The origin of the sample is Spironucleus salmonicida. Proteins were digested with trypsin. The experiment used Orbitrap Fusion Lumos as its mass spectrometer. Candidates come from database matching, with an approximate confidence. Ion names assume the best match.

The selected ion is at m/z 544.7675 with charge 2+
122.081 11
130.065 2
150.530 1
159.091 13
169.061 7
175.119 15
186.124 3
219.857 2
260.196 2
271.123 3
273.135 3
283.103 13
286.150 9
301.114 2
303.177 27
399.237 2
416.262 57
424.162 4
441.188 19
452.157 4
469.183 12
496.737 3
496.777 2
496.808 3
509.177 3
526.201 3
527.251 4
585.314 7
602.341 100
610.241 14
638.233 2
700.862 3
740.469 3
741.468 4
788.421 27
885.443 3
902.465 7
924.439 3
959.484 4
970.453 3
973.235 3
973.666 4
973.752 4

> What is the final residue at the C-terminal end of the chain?
Arginine, i.e. R.

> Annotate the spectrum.
imm. W 159.09, b2-H2O 169.06, y1 175.12, b3-H2O 283.10, y2-NH3 286.15, b3 301.11, y2 303.18, y3-NH3 399.24, y3 416.26, b4-H2O 469.18, y4-NH3 585.31, y4 602.34, y5 788.42, y6-NH3 885.44, y6 902.47, y7 959.48

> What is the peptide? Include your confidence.
1. EGNWWIQR (prob. 99%)